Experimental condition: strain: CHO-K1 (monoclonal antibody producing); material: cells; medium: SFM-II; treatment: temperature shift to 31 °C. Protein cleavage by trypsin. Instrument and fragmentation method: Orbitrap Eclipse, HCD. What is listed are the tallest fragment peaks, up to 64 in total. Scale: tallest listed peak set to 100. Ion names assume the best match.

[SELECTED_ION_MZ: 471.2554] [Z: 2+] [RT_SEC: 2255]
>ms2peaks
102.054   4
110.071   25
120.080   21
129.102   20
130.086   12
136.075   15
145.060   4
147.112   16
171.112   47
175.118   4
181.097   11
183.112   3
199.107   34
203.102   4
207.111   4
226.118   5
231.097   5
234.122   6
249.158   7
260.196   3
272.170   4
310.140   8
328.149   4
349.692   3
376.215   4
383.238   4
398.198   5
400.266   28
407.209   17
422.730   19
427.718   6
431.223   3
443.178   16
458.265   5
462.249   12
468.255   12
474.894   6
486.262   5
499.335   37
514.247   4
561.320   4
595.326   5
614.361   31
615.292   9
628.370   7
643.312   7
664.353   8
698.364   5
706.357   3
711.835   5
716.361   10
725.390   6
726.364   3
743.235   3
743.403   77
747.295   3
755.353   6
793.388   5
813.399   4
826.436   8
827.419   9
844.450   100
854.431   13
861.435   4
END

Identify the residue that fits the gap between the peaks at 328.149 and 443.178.
Taking the difference yields 115.029, in agreement with aspartate (D), residue mass 115.027.

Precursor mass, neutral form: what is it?
By the relation M = (m/z − 1.00728) × 2, M is 940.496 Da.

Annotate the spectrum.
147.112 = y1, 400.266 = y3, 499.335 = y4, 614.361 = y5, 743.403 = y6, 844.450 = y7, 422.730 = y7²⁺, 199.107 = b2, 328.149 = b3, 443.178 = b4, 398.198 = b7²⁺, 129.102 = y1-H2O, 130.086 = y1-NH3, 383.238 = y3-NH3, 725.390 = y6-H2O, 826.436 = y7-H2O, 827.419 = y7-NH3, 181.097 = b2-H2O, 310.140 = b3-H2O, 171.112 = a2, 462.249 = parent-H2O²⁺, 203.102 = int TE-CO, 231.097 = int TE, 468.255 = int DVPR, 102.054 = immonium E

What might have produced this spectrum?
PTEDVPRK
Confidence: very high

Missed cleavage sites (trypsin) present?
Yes: after R7 (1 in all).

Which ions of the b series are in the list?
b2, b3, b4 and b7.